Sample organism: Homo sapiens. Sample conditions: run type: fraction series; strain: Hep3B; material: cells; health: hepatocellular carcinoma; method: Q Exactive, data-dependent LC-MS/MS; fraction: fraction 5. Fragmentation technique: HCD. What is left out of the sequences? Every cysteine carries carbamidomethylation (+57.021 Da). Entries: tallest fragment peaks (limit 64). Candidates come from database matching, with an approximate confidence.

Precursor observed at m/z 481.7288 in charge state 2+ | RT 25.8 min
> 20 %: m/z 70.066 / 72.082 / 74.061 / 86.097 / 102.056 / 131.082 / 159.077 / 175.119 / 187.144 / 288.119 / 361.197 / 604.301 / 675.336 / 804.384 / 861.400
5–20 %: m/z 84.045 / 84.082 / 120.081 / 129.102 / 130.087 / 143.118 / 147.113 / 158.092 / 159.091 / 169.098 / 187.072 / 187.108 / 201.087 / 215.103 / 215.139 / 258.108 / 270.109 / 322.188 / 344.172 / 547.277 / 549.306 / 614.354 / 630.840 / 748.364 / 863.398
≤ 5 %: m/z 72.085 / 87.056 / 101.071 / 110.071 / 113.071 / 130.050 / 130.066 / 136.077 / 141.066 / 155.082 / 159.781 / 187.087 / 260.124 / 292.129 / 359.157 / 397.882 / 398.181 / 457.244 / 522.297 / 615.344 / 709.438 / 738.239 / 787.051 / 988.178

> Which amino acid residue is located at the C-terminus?
Arginine (R).

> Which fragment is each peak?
{"b2": 159.077, "y5": 675.336, "y4": 604.301, "a1": 74.061, "imm(E)": 102.056, "a2": 131.082, "b3": 288.119, "y1": 175.119, "y6": 804.384, "y2": 361.197, "y7": 861.400, "internal-GE": 187.072, "y1-NH3": 158.092, "internal-EA": 201.087, "y3": 547.277, "b3-H2O": 270.109, "imm(E-H2O)": 84.045, "imm(W)": 159.091, "y2-NH3": 344.172, "internal-GEA": 258.108, "a3": 260.124, "b2-H2O": 141.066, "b4": 359.157}

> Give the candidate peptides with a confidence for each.
#1 TGEAGWWR [firm, 99%]

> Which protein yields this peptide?
CD2-associated protein (CD2AP, Q9Y5K6), residues 303 to 310.

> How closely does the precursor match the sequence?
Calculated m/z 481.7276 implies an error of +2.5 ppm.

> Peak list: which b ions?
b2, b3 and b4.

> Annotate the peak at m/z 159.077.
m/z 159.077 is identified as b2, representing the first 2 residues (TG), charge 1+.